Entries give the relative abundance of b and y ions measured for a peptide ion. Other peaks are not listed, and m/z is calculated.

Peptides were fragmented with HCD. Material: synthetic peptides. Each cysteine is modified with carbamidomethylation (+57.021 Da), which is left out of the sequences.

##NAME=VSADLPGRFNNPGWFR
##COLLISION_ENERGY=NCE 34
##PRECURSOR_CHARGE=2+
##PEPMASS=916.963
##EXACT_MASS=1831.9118
m/z | intensidad | asignación
:-: | :-: | :-:
175.119 | 17 | y1
187.108 | 7 | b2
322.187 | 4 | y2
373.172 | 16 | b4
486.256 | 2 | b5
508.267 | 1 | y3
565.288 | 3 | y4
662.341 | 13 | y5
663.333 | 3 | b13^2
674.339 | 13 | y11^2
730.881 | 100 | y12^2
776.384 | 3 | y6
788.394 | 3 | y13^2
796.431 | 2 | b8
890.427 | 3 | y7
1037.495 | 9 | y8
1057.542 | 2 | b10
1171.585 | 8 | b11
1325.660 | 4 | b13
1347.671 | 2 | y11
1511.739 | 2 | b14
1658.807 | 2 | b15

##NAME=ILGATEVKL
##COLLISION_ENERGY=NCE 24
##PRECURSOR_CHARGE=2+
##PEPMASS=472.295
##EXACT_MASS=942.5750
m/z | intensidad | asignación
:-: | :-: | :-:
132.102 | 3 | y1
227.175 | 31 | b2
260.197 | 5 | y2
284.197 | 3 | b3
355.234 | 2 | b4
359.265 | 3 | y3
415.753 | 5 | y8^2
589.356 | 5 | y5
660.393 | 3 | y6
684.393 | 2 | b7
717.414 | 100 | y7
830.498 | 23 | y8

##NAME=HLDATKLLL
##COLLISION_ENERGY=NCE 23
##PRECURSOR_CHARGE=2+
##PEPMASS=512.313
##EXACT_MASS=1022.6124
m/z | intensidad | asignación
:-: | :-: | :-:
132.102 | 5 | y1
245.186 | 24 | y2
251.150 | 43 | b2
333.682 | 3 | b6^2
358.270 | 3 | y3
366.177 | 7 | b3
390.224 | 25 | b7^2
437.214 | 2 | b4
446.766 | 100 | b8^2
486.365 | 2 | y4
538.262 | 7 | b5
587.413 | 2 | y5
658.450 | 4 | y6
666.357 | 16 | b6
773.477 | 35 | y7
779.441 | 20 | b7
886.561 | 14 | y8
892.525 | 3 | b8

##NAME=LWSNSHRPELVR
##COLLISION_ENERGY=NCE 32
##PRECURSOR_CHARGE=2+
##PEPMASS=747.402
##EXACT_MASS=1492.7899
m/z | intensidad | asignación
:-: | :-: | :-:
175.119 | 100 | y1
274.187 | 6 | y2
300.171 | 21 | b2
387.203 | 6 | b3
387.271 | 32 | y3
453.767 | 15 | y7^2
497.283 | 7 | y8^2
597.821 | 9 | y10^2
610.812 | 9 | b10^2
613.367 | 55 | y5
660.346 | 10 | b11^2
690.860 | 5 | y11^2
725.337 | 5 | b6
769.468 | 7 | y6
881.438 | 20 | b7
1107.533 | 24 | b9
1220.617 | 8 | b10
1319.686 | 33 | b11

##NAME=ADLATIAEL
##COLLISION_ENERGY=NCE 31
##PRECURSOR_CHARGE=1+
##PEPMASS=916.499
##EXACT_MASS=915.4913
m/z | intensidad | asignación
:-: | :-: | :-:
187.071 | 4 | b2
261.145 | 12 | y2
300.155 | 100 | b3
332.182 | 16 | y3
371.193 | 52 | b4
445.266 | 4 | y4
472.240 | 82 | b5
546.313 | 4 | y5
585.324 | 24 | b6
656.361 | 10 | b7

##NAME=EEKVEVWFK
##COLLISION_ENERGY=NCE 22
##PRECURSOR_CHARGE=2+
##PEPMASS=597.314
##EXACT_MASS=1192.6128
m/z | intensidad | asignación
:-: | :-: | :-:
259.092 | 20 | b2
294.181 | 37 | y2
387.187 | 10 | b3
450.727 | 2 | b7^2
468.271 | 99 | y7^2
480.261 | 27 | y3
486.256 | 19 | b4
532.792 | 100 | y8^2
579.329 | 40 | y4
615.298 | 13 | b5
708.372 | 63 | y5
714.367 | 6 | b6
807.440 | 59 | y6
900.446 | 12 | b7
935.535 | 27 | y7
1047.515 | 10 | b8

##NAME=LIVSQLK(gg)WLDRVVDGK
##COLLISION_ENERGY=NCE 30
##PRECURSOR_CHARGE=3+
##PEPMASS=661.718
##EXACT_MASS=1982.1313
m/z | intensidad | asignación
:-: | :-: | :-:
147.113 | 3 | y1
204.134 | 18 | y2
227.175 | 31 | b2
319.161 | 8 | y3
326.244 | 3 | b3
394.717 | 1 | y7^2
418.230 | 3 | y4
517.298 | 1 | y5
544.298 | 2 | y9^2
665.367 | 8 | y10^2
673.399 | 5 | y6
721.909 | 11 | y11^2
785.939 | 9 | y12^2
788.426 | 2 | y7
829.455 | 61 | y13^2
878.989 | 100 | y14^2
901.510 | 4 | y8
935.531 | 11 | y15^2
1087.589 | 6 | y9
1329.727 | 1 | y10
1442.811 | 1 | y11

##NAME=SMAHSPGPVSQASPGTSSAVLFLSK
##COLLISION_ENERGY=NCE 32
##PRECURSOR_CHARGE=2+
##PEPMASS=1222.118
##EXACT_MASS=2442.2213
m/z | intensidad | asignación
:-: | :-: | :-:
147.113 | 7 | y1
219.080 | 4 | b2
234.145 | 32 | y2
347.229 | 21 | y3
427.176 | 34 | b4
494.297 | 32 | y4
514.208 | 100 | b5
607.381 | 28 | y5
611.261 | 6 | b6
668.282 | 11 | b7
706.450 | 8 | y6
777.487 | 4 | y7
790.362 | 3 | b17^2
869.397 | 11 | b19^2
918.931 | 11 | b20^2
951.435 | 4 | b10
951.551 | 3 | y9
965.518 | 23 | y20^2
975.473 | 8 | b21^2
1009.034 | 7 | y21^2
1077.563 | 6 | y22^2
1079.494 | 7 | b11
1150.531 | 17 | b12
1178.602 | 3 | y24^2
1206.673 | 37 | y12
1237.563 | 30 | b13
1293.705 | 14 | y13
1364.742 | 7 | y14
1579.833 | 8 | y16
1775.954 | 4 | y18
1832.975 | 4 | y19
1836.854 | 6 | b20
1930.028 | 24 | y20
1949.939 | 6 | b21

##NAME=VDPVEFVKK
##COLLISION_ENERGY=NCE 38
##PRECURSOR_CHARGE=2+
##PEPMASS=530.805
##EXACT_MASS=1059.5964
m/z | intensidad | asignación
:-: | :-: | :-:
147.113 | 46 | y1
215.103 | 42 | b2
275.208 | 63 | y2
312.155 | 12 | b3
374.276 | 25 | y3
375.231 | 5 | y6^2
423.758 | 84 | y7^2
481.271 | 5 | y8^2
521.345 | 40 | y4
650.387 | 100 | y5
687.335 | 5 | b6
749.456 | 73 | y6
846.508 | 77 | y7
961.535 | 10 | y8

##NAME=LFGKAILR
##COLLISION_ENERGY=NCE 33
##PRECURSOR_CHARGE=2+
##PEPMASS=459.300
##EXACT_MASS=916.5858
m/z | intensidad | asignación
:-: | :-: | :-:
175.119 | 18 | y1
261.160 | 8 | b2
288.203 | 6 | y2
300.713 | 5 | y5^2
318.181 | 1 | b3
329.224 | 14 | y6^2
401.287 | 10 | y3
402.758 | 48 | y7^2
472.324 | 39 | y4
517.313 | 2 | b5
600.419 | 11 | y5
630.397 | 1 | b6
657.441 | 100 | y6
804.509 | 23 | y7

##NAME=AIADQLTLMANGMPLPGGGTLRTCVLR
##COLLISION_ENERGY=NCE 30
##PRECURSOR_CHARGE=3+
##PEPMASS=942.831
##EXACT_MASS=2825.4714
m/z | intensidad | asignación
:-: | :-: | :-:
175.119 | 29 | y1
185.128 | 29 | b2
256.166 | 10 | b3
371.193 | 6 | b4
499.251 | 14 | b5
612.335 | 6 | b6
643.854 | 39 | y12^2
713.383 | 13 | b7
748.922 | 77 | y14^2
814.442 | 7 | y15^2
842.953 | 39 | y16^2
899.974 | 56 | y17^2
935.493 | 100 | y18^2
957.507 | 4 | b9
1001.013 | 97 | y19^2
1057.555 | 64 | y20^2
1108.079 | 86 | y21^2
1164.621 | 34 | y22^2
1220.611 | 13 | b24^2
1228.650 | 11 | y23^2
1286.164 | 14 | y24^2
1321.682 | 19 | y25^2

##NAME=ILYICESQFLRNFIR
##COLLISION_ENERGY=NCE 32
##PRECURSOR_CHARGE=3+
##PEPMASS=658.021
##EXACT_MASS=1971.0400
m/z | intensidad | asignación
:-: | :-: | :-:
175.119 | 5 | y1
227.175 | 18 | b2
390.239 | 5 | b3
590.833 | 8 | y9^2
655.354 | 7 | y10^2
735.370 | 56 | y11^2
791.912 | 41 | y12^2
873.443 | 100 | y13^2
929.985 | 20 | y14^2

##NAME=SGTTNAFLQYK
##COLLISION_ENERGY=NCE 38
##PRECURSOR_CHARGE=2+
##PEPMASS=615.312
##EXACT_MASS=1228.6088
m/z | intensidad | asignación
:-: | :-: | :-:
145.061 | 27 | b2
147.113 | 46 | y1
246.108 | 21 | b3
310.176 | 100 | y2
438.235 | 43 | y3
532.236 | 5 | b6
551.319 | 65 | y4
679.305 | 1 | b7
698.387 | 55 | y5
769.424 | 42 | y6
883.467 | 37 | y7
984.515 | 16 | y8
1085.563 | 1 | y9